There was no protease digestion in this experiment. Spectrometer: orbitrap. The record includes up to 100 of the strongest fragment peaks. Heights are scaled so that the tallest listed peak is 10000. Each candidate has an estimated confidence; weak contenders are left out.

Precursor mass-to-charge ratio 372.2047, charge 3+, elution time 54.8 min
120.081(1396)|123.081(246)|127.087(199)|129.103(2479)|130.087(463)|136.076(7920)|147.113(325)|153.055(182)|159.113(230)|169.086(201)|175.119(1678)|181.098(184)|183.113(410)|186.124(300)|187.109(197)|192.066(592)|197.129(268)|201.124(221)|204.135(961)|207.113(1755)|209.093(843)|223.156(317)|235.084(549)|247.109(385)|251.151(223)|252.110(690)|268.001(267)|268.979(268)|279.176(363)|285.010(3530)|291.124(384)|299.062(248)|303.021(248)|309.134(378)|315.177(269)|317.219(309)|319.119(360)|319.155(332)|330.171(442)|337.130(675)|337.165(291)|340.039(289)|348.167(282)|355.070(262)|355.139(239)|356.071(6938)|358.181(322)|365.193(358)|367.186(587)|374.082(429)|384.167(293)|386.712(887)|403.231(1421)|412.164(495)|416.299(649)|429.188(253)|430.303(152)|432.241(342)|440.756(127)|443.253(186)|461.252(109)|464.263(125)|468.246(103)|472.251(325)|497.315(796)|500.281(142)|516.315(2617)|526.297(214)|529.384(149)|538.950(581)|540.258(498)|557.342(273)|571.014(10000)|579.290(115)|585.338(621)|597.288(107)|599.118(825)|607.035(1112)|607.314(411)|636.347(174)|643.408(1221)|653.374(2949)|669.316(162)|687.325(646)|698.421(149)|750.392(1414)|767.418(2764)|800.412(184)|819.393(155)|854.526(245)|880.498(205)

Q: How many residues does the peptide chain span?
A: 9 residues long.

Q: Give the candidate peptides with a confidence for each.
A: AYINHLVER
ID confidence: very strong, 99%

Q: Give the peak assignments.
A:
175.119	y1
403.231	y3
516.315	y4
653.374	y5
767.418	y6
880.498	y7
440.756	y7(2+)
636.347	y5-17
750.392	y6-17
432.241	y7-17(2+)
207.113	a2
365.193	int(INH)
464.263	int(NHLV)
136.076	imm. Y

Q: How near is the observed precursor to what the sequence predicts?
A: Theoretical m/z 372.2050; mass error -0.7 ppm.

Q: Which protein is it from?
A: Vacuolar protein sorting-associated protein 41 homolog (VPS41, P49754), residues 400 to 408.